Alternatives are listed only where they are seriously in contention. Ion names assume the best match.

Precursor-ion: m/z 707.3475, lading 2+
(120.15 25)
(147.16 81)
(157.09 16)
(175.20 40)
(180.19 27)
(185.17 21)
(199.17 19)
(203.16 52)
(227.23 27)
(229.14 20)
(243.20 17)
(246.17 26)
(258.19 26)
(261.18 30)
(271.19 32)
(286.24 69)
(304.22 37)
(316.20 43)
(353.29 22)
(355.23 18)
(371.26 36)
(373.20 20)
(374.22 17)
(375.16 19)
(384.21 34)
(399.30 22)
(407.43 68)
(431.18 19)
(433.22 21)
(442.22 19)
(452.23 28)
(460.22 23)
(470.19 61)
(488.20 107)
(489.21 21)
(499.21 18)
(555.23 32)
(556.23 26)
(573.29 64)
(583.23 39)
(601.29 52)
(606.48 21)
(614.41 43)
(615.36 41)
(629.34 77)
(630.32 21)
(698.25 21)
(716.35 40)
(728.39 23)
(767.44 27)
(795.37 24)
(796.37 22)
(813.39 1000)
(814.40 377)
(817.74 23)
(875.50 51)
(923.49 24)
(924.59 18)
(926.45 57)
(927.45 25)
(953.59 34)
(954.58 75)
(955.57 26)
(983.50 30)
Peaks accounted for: y2 at 304.22 | y3 at 433.22 | y5 at 629.34 | y6 at 716.35 | y7 at 813.39 | y8 at 926.45 | y9 at 983.50 | b2 at 203.16 | b3 at 316.20 | b4 at 431.18 | b5 at 488.20 | b6 at 601.29 | y1-H2O at 157.09 | y2-H2O at 286.24 | y7-H2O at 795.37 | b2-H2O at 185.17 | b5-H2O at 470.19 | b6-H2O at 583.23 | b8-H2O at 767.44 | a5 at 460.22 | a6 at 573.29 | b5+i at 489.21 | y5+i at 630.32 | y7+i at 814.40 | y8+i at 927.45
Plausible peptides:
  SDLN(deam)GLPSPVEER, 99%
Chemical formula: C59H96N16O24; Intensity explained: 67%; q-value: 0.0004; Species: Mus musculus; Order not fixed by the main ion series: S1-D2, P9-V10, E12-R13

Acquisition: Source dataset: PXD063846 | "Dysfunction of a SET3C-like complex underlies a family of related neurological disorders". The sample was taken from Mus musculus. Protease for the digest: trypsin. Fragment ions were generated by HCD. Low-resolution MS/MS; allow 0.5 m/z on fragment masses.